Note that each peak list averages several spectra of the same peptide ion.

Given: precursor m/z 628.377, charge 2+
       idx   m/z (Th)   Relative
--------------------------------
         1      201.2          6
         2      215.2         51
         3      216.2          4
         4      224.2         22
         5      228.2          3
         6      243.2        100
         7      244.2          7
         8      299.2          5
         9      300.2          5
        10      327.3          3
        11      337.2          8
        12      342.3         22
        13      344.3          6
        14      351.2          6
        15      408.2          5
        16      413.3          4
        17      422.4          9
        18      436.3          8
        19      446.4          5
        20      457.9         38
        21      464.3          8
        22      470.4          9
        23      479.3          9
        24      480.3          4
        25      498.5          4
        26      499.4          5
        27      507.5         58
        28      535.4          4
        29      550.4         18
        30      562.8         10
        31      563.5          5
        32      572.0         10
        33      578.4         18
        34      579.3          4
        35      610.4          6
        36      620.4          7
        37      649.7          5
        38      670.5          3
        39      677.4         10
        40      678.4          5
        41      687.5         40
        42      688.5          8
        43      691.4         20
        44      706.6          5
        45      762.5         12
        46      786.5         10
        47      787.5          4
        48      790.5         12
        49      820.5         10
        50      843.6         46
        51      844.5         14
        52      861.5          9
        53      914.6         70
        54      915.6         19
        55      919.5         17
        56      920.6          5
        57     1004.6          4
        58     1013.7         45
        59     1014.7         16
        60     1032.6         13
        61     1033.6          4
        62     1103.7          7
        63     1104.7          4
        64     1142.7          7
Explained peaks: 337.2 is y3, 436.3 is y4, 550.4 is y5, 687.5 is y6, 344.3 is y6(2+), 786.5 is y7, 843.6 is y8, 422.4 is y8(2+), 914.6 is y9, 457.9 is y9(2+), 1013.7 is y10, 507.5 is y10(2+), 1142.7 is y11, 572.0 is y11(2+), 243.2 is b2, 342.3 is b3, 413.3 is b4, 470.4 is b5, 706.6 is b7, 820.5 is b8, 919.5 is b9, 201.2 is y2-NH3, 670.5 is y6-NH3, 215.2 is a2, 787.5 is y7 M+1, 844.5 is y8 M+1, 915.6 is y9 M+1, 920.6 is b9 M+1, 1014.7 is y10 M+1
Assignment: LEVAGVHNVL[Label:13C(6)]AK
Estimated confidence: confident
Modified residues: a heavy SILAC label on L10; Species: Escherichia coli; Order taken from the database: L10-K12

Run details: Taxon: Escherichia coli. Note that fragmentation was by HCD. The fragment scans are low resolution (about ±0.5 m/z).